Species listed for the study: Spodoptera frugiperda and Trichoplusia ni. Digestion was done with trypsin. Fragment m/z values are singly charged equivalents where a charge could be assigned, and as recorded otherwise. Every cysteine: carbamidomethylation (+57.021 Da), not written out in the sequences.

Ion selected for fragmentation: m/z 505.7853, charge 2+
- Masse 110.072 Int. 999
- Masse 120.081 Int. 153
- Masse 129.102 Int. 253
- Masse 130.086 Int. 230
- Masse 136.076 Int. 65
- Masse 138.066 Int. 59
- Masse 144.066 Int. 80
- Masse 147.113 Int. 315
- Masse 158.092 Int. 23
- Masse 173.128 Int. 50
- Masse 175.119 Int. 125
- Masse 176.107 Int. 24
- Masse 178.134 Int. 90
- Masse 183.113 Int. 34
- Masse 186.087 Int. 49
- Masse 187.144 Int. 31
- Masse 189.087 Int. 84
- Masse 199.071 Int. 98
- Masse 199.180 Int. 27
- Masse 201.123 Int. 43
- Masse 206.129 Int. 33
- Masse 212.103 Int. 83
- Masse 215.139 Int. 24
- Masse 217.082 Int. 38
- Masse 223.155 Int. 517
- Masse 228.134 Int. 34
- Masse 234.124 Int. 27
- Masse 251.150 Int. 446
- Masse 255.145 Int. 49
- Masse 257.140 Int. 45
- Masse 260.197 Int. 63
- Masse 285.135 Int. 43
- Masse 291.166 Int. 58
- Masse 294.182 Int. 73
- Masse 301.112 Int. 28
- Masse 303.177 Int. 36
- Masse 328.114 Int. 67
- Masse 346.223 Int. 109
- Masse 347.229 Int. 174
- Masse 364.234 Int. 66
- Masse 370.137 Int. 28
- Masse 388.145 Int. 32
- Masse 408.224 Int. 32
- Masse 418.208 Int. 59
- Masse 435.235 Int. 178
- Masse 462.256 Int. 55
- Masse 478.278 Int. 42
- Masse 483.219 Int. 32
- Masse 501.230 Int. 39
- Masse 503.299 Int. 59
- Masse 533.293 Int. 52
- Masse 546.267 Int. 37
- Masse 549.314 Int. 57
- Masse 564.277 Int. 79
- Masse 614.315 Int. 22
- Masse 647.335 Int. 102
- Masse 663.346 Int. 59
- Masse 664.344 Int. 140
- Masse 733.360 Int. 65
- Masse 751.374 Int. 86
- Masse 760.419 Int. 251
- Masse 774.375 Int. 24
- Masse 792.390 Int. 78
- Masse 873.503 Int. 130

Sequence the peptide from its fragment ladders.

Taking the precursor at m/z 505.7853 with its charge of 2+, we get a neutral mass of 1009.556 Da.

y series read C-terminus first; origin at water plus a proton (19.018):
y1 147.113: +128.095 = K
y2 260.197: +113.084 = L/I
y3 347.229: +87.032 = S
y4 462.256: +115.027 = D
y5 533.293: +71.037 = A
y6 647.335: +114.042 = N
y7 760.419: +113.084 = L/I
y8 873.503: +113.084 = L/I
Whole peptide (MH+) minus the last y ion: 137.06 = H

b-ion ladder, read starting at the N-terminus, from a single proton (1.007):
b2 251.150: +250.143 = a gap that could be H + L/I
b3 364.234: +113.084 = L/I
b4 478.278: +114.044 = N
b5 549.314: +71.036 = A
b6 664.344: +115.030 = D
b7 751.374: +87.030 = S
Between the last b ion and the whole peptide (MH+ - H2O): 241.18 = a gap that could be K + L/I

The match is HLINADSLK (calculated mass 1009.556 Da). Telling L from I takes more than these masses.

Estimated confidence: almost certain, 99%
Matched peaks:
  110.072 Imm-H
  129.102 y1-H2O
  130.086 y1-NH3
  147.113 y1
  158.092 NA-CO internal
  173.128 SL-CO internal
  183.113 SL-H2O internal
  186.087 NA internal
  201.123 SL internal
  223.155 a2
  228.134 IN internal
  251.150 b2
  260.197 y2
  301.112 NAD internal
  346.223 b3-H2O
  347.229 y3
  364.234 b3
  388.145 NADS internal
  462.256 y4
  478.278 b4
  533.293 y5
  549.314 b5
  647.335 y6
  664.344 b6
  733.360 b7-H2O
  751.374 b7
  760.419 y7
  873.503 y8